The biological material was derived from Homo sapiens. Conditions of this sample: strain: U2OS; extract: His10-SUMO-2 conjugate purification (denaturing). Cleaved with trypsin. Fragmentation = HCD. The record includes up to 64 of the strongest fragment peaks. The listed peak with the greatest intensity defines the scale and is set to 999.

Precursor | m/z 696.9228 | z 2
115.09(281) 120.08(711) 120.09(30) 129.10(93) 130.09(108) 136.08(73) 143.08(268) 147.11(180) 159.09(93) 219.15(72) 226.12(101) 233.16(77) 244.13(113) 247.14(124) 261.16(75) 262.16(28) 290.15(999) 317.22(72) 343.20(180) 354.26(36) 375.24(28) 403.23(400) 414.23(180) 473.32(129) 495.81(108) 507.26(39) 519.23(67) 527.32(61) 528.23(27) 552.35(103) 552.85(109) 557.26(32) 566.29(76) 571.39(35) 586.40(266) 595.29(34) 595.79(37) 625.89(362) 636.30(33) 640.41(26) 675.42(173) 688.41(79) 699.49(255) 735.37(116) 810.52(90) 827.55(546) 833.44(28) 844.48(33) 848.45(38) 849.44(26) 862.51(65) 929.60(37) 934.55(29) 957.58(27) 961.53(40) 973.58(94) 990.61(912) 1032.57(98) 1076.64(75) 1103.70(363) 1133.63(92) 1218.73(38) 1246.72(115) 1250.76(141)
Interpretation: [Carbamyl]-VFLYQILRGLK
Posterior probability: 99%
Monoisotopic mass: 1391.8289 Da | Intensity explained: 78% | Bonds covered: 10 of 10 | Protein match: Serine/threonine-protein kinase NLK (NLK, Q9UBE8) | Residues: 243-253 | Taxon: Homo sapiens | Measured neutral mass: 1391.831 Da | Stretches of unproven order: none
Fragment matches:
115.09(281) [a1] 120.08(711) [Imm-F] 120.09(30) [none] 129.10(93) [y1-18] 130.09(108) [y1-17] 136.08(73) [Imm-Y] 143.08(268) [b1] 147.11(180) [y1] 159.09(93) [none] 219.15(72) [none] 226.12(101) [none] 233.16(77) [int FL-28] 244.13(113) [none] 247.14(124) [none] 261.16(75) [int FL] 262.16(28) [a2] 290.15(999) [b2] 317.22(72) [y3] 343.20(180) [none] 354.26(36) [none] 375.24(28) [a3] 403.23(400) [b3] 414.23(180) [none] 473.32(129) [y4] 495.81(108) [y8^2+] 507.26(39) [none] 519.23(67) [none] 527.32(61) [none] 528.23(27) [none] 552.35(103) [y9^2+] 552.85(109) [y9^2+ isotope] 557.26(32) [none] 566.29(76) [b4] 571.39(35) [none] 586.40(266) [y5] 595.29(34) [none] 595.79(37) [none] 625.89(362) [y10^2+] 636.30(33) [none] 640.41(26) [none] 675.42(173) [none] 688.41(79) [prec-17^2+] 699.49(255) [y6] 735.37(116) [none] 810.52(90) [y7-17] 827.55(546) [y7] 833.44(28) [none] 844.48(33) [none] 848.45(38) [none] 849.44(26) [none] 862.51(65) [none] 929.60(37) [none] 934.55(29) [none] 957.58(27) [none] 961.53(40) [none] 973.58(94) [y8-17] 990.61(912) [y8] 1032.57(98) [none] 1076.64(75) [none] 1103.70(363) [y9] 1133.63(92) [b9] 1218.73(38) [a10] 1246.72(115) [b10] 1250.76(141) [y10]